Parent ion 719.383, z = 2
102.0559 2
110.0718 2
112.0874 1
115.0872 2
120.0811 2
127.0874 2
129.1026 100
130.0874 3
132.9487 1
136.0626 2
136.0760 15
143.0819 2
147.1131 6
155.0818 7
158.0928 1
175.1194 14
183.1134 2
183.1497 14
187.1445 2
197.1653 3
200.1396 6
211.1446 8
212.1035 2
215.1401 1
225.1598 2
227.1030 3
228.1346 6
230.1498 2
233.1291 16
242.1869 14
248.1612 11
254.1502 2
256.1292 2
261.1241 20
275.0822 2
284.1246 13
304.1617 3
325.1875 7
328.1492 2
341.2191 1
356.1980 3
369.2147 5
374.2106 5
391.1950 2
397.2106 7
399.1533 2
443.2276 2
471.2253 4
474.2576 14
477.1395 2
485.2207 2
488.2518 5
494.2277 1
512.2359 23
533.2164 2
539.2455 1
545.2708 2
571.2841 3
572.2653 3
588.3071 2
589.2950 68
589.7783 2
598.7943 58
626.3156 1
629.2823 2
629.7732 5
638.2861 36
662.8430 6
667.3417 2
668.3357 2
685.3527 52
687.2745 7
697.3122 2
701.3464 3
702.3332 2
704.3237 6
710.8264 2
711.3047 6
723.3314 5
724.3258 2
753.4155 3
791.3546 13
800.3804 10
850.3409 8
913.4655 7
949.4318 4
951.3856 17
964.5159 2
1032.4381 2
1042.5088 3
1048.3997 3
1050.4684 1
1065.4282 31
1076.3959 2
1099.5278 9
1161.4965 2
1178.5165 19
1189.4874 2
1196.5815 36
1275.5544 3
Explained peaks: y_1 at 147.1131 | y_2 at 248.1612 | y_4 at 474.2576 | y_6 at 685.3527 | y_7 at 800.3804 | y_8 at 913.4655 | y_9 at 1042.5088 | y_10 at 1099.5278 | y_11 at 1196.5815 | y_11++ at 598.7943 | y_12++ at 662.8430 | b_2 at 242.1869 | b_7 at 753.4155 | b_9 at 964.5159 | y_1-H2O at 129.1026 | y_1-NH3 at 130.0874 | y_2-H2O at 230.1498 | y_6-H2O at 667.3417 | b_2-NH3 at 225.1598 | internal PGE at 284.1246 | internal PET at 328.1492 | internal PGEI at 397.2106 | internal PGEID at 512.2359 | internal PNPET at 539.2455 | imm E at 102.0559
Proposed peptide: LKPGEIDPNPETK, high, 99%
Calculated mass: 1436.7511 Da | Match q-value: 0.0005 | Protein match: Cell division cycle 5-like protein (CDC5L, Q99459) | Residues: 123-135 | Organism: Homo sapiens | Precursor neutral mass: 1436.751 Da | Stretches of unproven order: P8-N9, P10-E11

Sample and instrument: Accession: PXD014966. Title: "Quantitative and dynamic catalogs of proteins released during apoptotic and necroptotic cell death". Material from Homo sapiens was analysed. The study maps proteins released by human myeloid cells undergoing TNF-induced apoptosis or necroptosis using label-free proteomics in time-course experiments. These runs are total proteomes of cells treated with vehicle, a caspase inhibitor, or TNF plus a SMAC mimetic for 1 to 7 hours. Recorded for this sample: time: 1 h; method: label-free. The proteins underwent trypsin digestion. Frag. method: HCD.